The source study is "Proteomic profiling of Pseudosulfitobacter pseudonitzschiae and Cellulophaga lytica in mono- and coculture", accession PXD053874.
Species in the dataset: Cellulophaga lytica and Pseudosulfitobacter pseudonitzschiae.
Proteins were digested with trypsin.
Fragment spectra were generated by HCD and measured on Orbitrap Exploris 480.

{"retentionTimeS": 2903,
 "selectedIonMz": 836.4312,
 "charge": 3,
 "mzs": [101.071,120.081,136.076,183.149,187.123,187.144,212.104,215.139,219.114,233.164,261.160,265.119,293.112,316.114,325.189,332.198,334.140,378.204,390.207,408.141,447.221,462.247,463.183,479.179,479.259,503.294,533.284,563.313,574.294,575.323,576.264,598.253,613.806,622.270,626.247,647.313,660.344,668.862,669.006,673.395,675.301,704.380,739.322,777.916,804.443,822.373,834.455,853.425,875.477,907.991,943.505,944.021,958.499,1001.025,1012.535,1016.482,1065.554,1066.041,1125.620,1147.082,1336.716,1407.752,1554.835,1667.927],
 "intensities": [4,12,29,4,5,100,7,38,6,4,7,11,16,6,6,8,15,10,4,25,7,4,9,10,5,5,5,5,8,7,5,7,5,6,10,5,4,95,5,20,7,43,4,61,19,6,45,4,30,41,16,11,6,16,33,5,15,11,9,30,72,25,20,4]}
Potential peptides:
  TIYEDAFIFAPNLHAMGLLTNR (prob. 99%)
Modifications: none; Share of listed intensity explained: 89%; Backbone bonds with an ion: 16 of 21; Organism: Cellulophaga lytica; Measured neutral mass: 2506.272 Da; Order not shown by the fragments: T1-I2, P11-N12, G17-L18, T20-R22
What each peak is:
187.144 a2
668.862 y12(2+)
1336.716 y12
777.916 y14(2+)
834.455 y15(2+)
704.380 y13(2+)
907.991 y16(2+)
215.139 b2
1012.535 y9
875.477 y8
1147.082 y20(2+)
136.076 Y immonium
408.141 internal YED
1407.752 y13
1554.835 y14
673.395 y6
804.443 y7
943.505 y17(2+)
1001.025 y18(2+)
293.112 internal YE
334.140 internal DAF
1065.554 y19(2+)
120.081 F immonium
265.119 internal YE-28
378.204 b3
479.179 internal YEDA
1125.620 y10
463.183 internal EDAF
332.198 internal AFI
675.301 b6-18
261.160 internal FI
212.104 internal PN
447.221 internal DAFI
325.189 internal PNL
822.373 b7-18
219.114 internal AF
622.270 b5
316.114 internal EDA
503.294 y4
533.284 internal PNLHA
563.313 y10(2+)
462.247 internal PNLH
233.164 internal FI-28
660.344 y12-17(2+)
390.207 y3